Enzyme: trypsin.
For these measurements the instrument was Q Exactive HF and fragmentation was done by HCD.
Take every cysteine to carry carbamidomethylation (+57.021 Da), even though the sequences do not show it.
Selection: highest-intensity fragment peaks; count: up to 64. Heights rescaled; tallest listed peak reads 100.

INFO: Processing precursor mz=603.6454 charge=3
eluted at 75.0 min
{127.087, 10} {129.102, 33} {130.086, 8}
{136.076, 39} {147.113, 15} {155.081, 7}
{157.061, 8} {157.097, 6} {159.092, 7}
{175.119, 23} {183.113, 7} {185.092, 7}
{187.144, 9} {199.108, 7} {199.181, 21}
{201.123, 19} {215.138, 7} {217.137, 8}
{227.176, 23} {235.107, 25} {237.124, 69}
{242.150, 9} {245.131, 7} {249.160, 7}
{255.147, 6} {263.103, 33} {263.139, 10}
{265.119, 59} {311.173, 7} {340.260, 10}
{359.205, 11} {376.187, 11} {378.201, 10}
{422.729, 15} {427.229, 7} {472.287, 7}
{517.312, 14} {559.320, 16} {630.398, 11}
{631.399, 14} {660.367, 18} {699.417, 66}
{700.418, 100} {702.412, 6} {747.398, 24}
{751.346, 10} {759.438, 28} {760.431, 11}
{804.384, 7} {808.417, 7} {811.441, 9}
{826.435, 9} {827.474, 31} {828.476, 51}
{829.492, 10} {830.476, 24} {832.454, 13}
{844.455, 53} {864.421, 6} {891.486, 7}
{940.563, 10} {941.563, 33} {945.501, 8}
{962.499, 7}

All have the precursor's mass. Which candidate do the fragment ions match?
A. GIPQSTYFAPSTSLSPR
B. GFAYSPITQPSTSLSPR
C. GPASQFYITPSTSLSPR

The peptide is GPASQFYITPSTSLSPR (C).

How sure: 99%
Ions assigned: a2 at 127.09, immonium Y at 136.08, b2 at 155.08, y1 at 175.12, y2-NH3 at 255.15, y3 at 359.21, internal YIT at 378.20, y8^2 at 422.73, y4 at 472.29, y5 at 559.32, y6 at 660.37, y7 at 747.40, b7 at 751.35, y8-H2O at 826.44, y8 at 844.46, b8 at 864.42, y9 at 945.50